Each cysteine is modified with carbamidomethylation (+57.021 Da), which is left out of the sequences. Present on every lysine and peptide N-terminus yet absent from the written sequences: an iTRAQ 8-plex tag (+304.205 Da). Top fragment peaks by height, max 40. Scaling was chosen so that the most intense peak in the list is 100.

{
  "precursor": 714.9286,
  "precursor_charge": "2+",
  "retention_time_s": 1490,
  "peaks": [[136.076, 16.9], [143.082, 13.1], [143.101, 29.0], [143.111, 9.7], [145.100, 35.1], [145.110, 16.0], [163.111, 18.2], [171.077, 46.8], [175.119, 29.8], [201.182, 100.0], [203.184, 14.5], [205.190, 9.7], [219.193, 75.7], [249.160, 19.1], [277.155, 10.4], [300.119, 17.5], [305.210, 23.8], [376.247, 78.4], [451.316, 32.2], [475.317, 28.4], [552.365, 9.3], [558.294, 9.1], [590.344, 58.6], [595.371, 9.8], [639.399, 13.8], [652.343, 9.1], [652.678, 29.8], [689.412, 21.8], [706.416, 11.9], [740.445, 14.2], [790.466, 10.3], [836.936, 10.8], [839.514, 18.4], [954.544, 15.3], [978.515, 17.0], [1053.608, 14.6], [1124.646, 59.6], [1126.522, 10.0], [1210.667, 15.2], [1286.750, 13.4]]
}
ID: AVDVTSTK 0.99
Modified residues: only the fixed ones; Theoretical neutral mass: 1427.8445 Da; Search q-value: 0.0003; Order not fixed by the main ion series: none
Assignments: [(376.25, "b1"), (590.34, "b3"), (451.32, "y1"), (475.32, "b2"), (305.21, "intact tag"), (689.41, "b4"), (839.51, "y5"), (954.54, "y6"), (1053.61, "y7"), (740.45, "y4"), (639.40, "y3"), (706.42, "precursor-NH3²⁺"), (790.47, "b5"), (552.37, "y2")]

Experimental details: Organism: Penaeus vannamei. Conditions of this sample: material: hepatopancreas; treatment: white spot syndrome virus infection; time: 12 h post infection. The proteins were cleaved with trypsin. The instrument used was Q Exactive HF.